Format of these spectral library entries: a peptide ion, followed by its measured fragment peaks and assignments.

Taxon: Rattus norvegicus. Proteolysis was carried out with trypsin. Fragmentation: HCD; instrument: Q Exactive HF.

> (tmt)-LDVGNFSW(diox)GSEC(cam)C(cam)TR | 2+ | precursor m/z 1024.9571
107.967	7
110.072	4
112.088	4 [R-NH3 immonium]
113.881	16
113.936	18
113.946	7
113.992	9
114.000	4
120.081	5 [F immonium]
133.044	6 [C(cam) immonium]
133.984	3
138.055	33
158.093	4 [y(1)-NH3]
168.066	16
175.120	23 [y(1)]
186.077	8
199.108	4
204.087	24
211.143	4
214.083	5
217.082	12 [internal-SE]
230.171	51 [intact tag]
231.098	4
248.181	12
258.109	5
274.093	9
276.166	4 [y(2)]
304.292	10
315.259	18 [a(1)]
329.240	4
343.253	23 [b(1)]
366.142	5
376.276	11
410.261	5
419.175	6 [y(3)-NH3]
432.223	6
436.199	4 [y(3)]
458.208	4
458.282	100 [b(2)]
463.310	7
499.307	21
523.987	3
529.357	4 [a(3)]
550.340	9
557.348	24 [b(3)]
579.195	5 [y(4)-NH3]
596.226	21 [y(4)]
614.373	11 [b(4)]
691.764	6
697.337	5
700.426	6
702.888	11
715.369	4
728.413	16 [b(5)]
751.408	8
764.344	3
782.377	5
784.443	5
807.456	4
807.958	11
814.387	10
857.482	10 [b(6)-H2O]
857.995	5
869.331	9 [y(7)]
871.476	12
872.466	4
875.486	12 [b(6)]
878.380	10
919.503	4
922.004	6
933.453	11
952.495	7
955.515	4
961.472	12
962.513	13 [b(7)]
979.527	11
993.024	4
997.456	10
1002.954	5
1015.943	19 [precursor-H2O++]
1016.449	36 [precursor-NH3++]
1070.364	24 [y(8)-NH3]
1071.350	7
1087.382	5 [y(8)]
1174.430	11 [y(9)]
1180.582	7 [b(8)]
1321.494	9 [y(10)]
1322.526	4
1435.523	6 [y(11)]
1453.676	12 [b(11)]
1492.556	20 [y(12)]
1591.619	22 [y(13)]
1706.652	13 [y(14)]
1773.865	4
1819.709	6
1820.767	4
1874.781	5 [b(14)]
1890.777	5
1891.790	17
1894.769	15
Assignment confidence: 90%